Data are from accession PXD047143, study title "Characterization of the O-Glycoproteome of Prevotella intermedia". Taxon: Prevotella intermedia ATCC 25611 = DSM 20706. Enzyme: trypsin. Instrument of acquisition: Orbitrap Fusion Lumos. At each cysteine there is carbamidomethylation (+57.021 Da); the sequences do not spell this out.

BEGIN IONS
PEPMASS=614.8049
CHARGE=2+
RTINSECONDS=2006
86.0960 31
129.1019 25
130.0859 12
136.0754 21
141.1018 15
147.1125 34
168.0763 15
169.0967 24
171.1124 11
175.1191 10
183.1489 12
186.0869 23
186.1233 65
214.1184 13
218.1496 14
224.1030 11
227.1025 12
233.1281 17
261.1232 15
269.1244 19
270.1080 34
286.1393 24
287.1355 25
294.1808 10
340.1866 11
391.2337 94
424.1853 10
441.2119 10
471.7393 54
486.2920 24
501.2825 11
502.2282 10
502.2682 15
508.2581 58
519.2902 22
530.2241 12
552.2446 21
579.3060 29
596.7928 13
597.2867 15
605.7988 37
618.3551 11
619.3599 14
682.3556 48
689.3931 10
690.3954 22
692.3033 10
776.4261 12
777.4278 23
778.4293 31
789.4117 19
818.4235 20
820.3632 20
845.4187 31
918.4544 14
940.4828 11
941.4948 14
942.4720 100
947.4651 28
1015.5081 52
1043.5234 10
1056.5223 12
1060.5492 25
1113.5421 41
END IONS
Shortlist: {"QGTPYYQPFK": 0.99}
Modified residues: none
Error: +2.3 ppm
Explained intensity: 49%
Precursor neutral mass: 1227.595 Da
Specificity: one end was not made by the enzyme
Assignments:
ion	m/z
y7	942.4720
y3	391.2337
y7²⁺	471.7393
y5	682.3556
prec-H2O²⁺	605.7988
b3-NH3	270.1080
y1	147.1125
y6	845.4187
b3	287.1355
y1-H2O	129.1019
b2	186.0869
y4	519.2902
int PYYQ	552.2446
Imm-Y	136.0754
b7-H2O	820.3632
b3-H2O	269.1244
int PY-CO	233.1281
y4-NH3	502.2682
b2-H2O	168.0763
int PY	261.1232
y1-NH3	130.0859
b5-NH3	530.2241
y4-H2O	501.2825
y2	294.1808
y8	1043.5234
b6-H2O	692.3033
int PYY	424.1853